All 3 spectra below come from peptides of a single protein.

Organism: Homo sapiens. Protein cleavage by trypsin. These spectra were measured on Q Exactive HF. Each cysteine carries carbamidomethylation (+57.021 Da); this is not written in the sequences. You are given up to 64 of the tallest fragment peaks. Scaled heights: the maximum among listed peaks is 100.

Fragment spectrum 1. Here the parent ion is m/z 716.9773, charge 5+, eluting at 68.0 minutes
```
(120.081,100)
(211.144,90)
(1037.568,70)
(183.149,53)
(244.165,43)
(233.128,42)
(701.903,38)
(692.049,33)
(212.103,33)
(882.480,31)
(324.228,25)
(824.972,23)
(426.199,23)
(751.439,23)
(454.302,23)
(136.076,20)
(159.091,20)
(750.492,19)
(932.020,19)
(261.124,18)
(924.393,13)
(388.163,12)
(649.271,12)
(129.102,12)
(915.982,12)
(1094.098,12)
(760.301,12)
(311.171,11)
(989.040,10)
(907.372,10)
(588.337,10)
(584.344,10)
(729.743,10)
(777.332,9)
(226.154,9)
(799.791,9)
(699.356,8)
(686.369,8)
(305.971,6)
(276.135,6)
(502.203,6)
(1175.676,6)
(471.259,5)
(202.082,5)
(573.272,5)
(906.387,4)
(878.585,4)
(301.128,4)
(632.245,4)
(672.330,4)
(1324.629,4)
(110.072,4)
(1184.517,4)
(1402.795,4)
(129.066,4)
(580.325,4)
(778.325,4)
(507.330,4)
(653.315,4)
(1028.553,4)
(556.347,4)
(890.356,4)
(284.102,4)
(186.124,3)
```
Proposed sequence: NSWNFQFPYPLLPNVDFVGGLHCKPAKPLPK [firm]
Fragment matches: immonium H (110.072) | immonium F (120.081) | y1-H2O (129.102) | immonium Y (136.076) | immonium W (159.091) | internal-PL-CO (183.149) | b2 (202.082) | internal-PL (211.144) | internal-PN (212.103) | y2-H2O (226.154) | internal-PY-CO (233.128) | y2 (244.165) | internal-PY (261.124) | internal-FQ (276.135) | internal-WN (301.128) | internal-PNV (311.171) | internal-PLL (324.228) | b3 (388.163) | internal-PNVD (426.199) | y4 (454.302) | internal-PYPL (471.259) | b4 (502.203) | internal-PAKPL (507.330) | internal-PYPLL (584.344) | y10++ (588.337) | b5-NH3 (632.245) | b5 (649.271) | y19+++ (692.049) | y13++ (701.903) | y20+++ (729.743) | y7 (750.492) | y14++ (751.439) | b6-NH3 (760.301) | b6 (777.332) | y22+++ (799.791) | y15++ (824.972) | y8 (878.585) | y16++ (882.480) | b7-H2O (906.387) | b7-NH3 (907.372) | b7 (924.393) | y17++ (932.020) | y18++ (989.040) | y19-H2O++ (1028.553) | y19++ (1037.568) | y20++ (1094.098) | y10 (1175.676) | b9 (1184.517) | y13 (1402.795)

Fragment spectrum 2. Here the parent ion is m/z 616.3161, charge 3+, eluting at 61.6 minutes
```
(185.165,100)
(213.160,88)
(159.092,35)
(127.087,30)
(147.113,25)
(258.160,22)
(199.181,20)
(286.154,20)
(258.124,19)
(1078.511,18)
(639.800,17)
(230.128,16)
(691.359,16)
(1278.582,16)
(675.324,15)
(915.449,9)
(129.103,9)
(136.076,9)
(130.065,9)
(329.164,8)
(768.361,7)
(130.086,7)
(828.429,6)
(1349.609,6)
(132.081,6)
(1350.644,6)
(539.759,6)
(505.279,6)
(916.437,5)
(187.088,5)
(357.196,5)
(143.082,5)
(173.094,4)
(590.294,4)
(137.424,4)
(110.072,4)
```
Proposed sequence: VLVWAAEYSHWMNIK [firm]
Fragment matches: immonium H (110.072) | y1-H2O (129.103) | y1-NH3 (130.086) | immonium Y (136.076) | internal-AA (143.082) | y1 (147.113) | immonium W (159.092) | a2 (185.165) | b2 (213.160) | internal-WA-CO (230.128) | internal-WA (258.124) | internal-VW-CO (258.160) | internal-VW (286.154) | y4 (505.279) | y8++ (539.759) | y10++ (639.800) | y11++ (675.324) | y5 (691.359) | y12++ (768.361) | y7 (915.449) | y8 (1078.511) | y10 (1278.582)

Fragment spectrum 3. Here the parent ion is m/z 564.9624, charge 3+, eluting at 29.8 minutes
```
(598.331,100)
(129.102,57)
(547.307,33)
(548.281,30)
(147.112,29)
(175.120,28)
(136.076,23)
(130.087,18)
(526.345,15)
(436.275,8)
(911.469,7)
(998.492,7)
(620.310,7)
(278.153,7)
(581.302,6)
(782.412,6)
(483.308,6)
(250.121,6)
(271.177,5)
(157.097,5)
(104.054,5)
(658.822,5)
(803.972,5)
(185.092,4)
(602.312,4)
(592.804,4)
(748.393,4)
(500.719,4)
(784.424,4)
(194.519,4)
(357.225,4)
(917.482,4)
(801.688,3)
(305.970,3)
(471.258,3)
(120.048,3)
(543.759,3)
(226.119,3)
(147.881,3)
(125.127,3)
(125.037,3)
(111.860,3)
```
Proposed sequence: RVINDPSYKENVMK [firm]
Fragment matches: immonium M (104.054) | y1-H2O (129.102) | y1-NH3 (130.087) | immonium Y (136.076) | y1 (147.112) | internal-PS-CO (157.097) | internal-PS (185.092) | y2 (278.153) | internal-KENV (471.258) | b4 (483.308) | y9++ (548.281) | b5-NH3 (581.302) | b10-H2O++ (592.804) | b5 (598.331) | y5 (620.310) | b11++ (658.822) | y6 (748.393) | b7 (782.412) | y7 (911.469) | y8 (998.492)

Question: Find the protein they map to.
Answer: UDP-glucuronosyltransferase 2B7 (UGT2B7, P16662).

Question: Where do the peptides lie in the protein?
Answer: VLVWAAEYSHWMNIK (26-40), NSWNFQFPYPLLPNVDFVGGLHCKPAKPLPK (260-290), RVINDPSYKENVMK (431-444).

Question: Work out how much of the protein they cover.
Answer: Residues covered: 60; residues in the protein: 529; coverage: 11%.